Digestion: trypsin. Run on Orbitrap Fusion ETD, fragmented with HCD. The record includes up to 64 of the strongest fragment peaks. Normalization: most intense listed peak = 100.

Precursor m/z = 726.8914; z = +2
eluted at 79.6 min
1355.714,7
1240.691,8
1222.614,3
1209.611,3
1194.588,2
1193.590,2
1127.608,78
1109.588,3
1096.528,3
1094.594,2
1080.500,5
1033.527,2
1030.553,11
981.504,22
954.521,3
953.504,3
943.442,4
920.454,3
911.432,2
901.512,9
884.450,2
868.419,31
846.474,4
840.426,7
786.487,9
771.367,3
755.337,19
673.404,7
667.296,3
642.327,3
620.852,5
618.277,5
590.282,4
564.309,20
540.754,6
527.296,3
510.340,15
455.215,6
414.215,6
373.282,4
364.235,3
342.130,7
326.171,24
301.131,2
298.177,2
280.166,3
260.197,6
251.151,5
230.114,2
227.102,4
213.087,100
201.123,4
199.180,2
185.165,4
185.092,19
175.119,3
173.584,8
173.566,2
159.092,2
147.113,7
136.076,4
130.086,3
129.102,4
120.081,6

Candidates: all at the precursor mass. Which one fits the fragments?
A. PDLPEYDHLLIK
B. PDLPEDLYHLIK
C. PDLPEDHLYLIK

(B)
Matched b and y ions by option: 15 for A, 20 for B and 17 for C.

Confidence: 0.99
Assignments:
- y1-H2O, 129.102
- y1-NH3, 130.086
- Y immonium, 136.076
- y1, 147.113
- a2, 185.092
- b2, 213.087
- int. PE, 227.102
- int. HL, 251.151
- y2, 260.197
- a3, 298.177
- int. YH, 301.131
- b3, 326.171
- int. PED, 342.130
- int. HLI, 364.235
- y3, 373.282
- int. LYH, 414.215
- int. DLPE, 455.215
- y4, 510.340
- int. LYHL, 527.296
- b9^2, 540.754
- y9^2, 564.309
- int. PEDLY, 618.277
- y10^2, 620.852
- b6, 667.296
- y5, 673.404
- int. PEDLYH, 755.337
- y6, 786.487
- y7, 901.512
- b8, 943.442
- y8, 1030.553
- b9, 1080.500
- y9, 1127.608
- b10, 1193.590
- b10+i, 1194.588
- y10, 1240.691
- y11, 1355.714